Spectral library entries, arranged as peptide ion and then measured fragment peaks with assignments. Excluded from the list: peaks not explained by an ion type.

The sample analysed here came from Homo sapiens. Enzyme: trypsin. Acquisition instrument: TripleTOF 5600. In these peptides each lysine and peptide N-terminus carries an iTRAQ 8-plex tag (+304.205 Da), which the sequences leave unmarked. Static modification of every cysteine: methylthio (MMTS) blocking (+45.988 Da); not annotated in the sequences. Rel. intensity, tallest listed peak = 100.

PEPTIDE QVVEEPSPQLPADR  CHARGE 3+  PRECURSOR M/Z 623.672
157.0969 16 PS-CO internal
175.1200 42 y1
185.0924 14 PS internal
198.1210 8 PQ-CO internal
226.1198 55 PQ internal
259.0901 8 EE internal
273.1190 5 y2-NH3
305.2138 12 tag ion
344.1585 5 y3-NH3
361.1829 9 y3
433.2683 100 b1
441.2156 12 y4-NH3
458.2333 100 y4
504.3441 15 a2
532.3361 75 b2
571.3207 34 y5
631.4056 45 b3
682.3516 11 y6-NH3
699.3801 34 y6
732.4531 6 a4
760.4457 32 b4
796.4312 72 y7
865.4473 9 y8-H2O
883.4519 8 y8
889.4868 32 b5
962.4887 5 y9-H2O
980.5030 52 y9
1073.5731 12 b7
Confidence: almost certain, 99%

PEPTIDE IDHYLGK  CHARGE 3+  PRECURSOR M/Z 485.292
110.0718 93 imm. H
136.0756 91 imm. Y
305.2110 8 tag ion
390.3017 5 a1
418.2940 26 b1
451.3169 51 y1
508.3369 36 y2
533.3212 100 b2
621.4181 24 y3
652.3670 4 b3-H2O
670.3800 30 b3
784.4821 8 y4
833.4423 9 b4
Confidence: almost certain, 99%

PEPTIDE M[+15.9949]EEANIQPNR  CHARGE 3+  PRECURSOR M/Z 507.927
175.1195 47 y1
272.1372 13 y2-NH3
305.2131 24 tag ion
369.1920 20 y3-NH3
386.2122 100 y3
452.2452 41 b1
496.2592 18 y4-H2O
497.2387 10 y4-NH3
514.2721 39 y4
581.2943 27 b2
741.4016 19 y6
812.4319 19 y7
895.4073 26 b5
Confidence: almost certain, 99%

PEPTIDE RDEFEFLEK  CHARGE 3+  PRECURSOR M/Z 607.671
102.0539 17 imm. E
305.2094 26 tag ion
353.1953 23 b3^2
451.3121 100 y1
491.2451 31 b5^2
559.3130 18 b2-NH3
562.3508 23 y2-H2O
576.3393 14 b2
580.3568 31 y2
688.3506 13 b3-NH3
852.4482 16 b4
1128.5612 24 b6
1821.0024 60 parent
Confidence: almost certain, 98%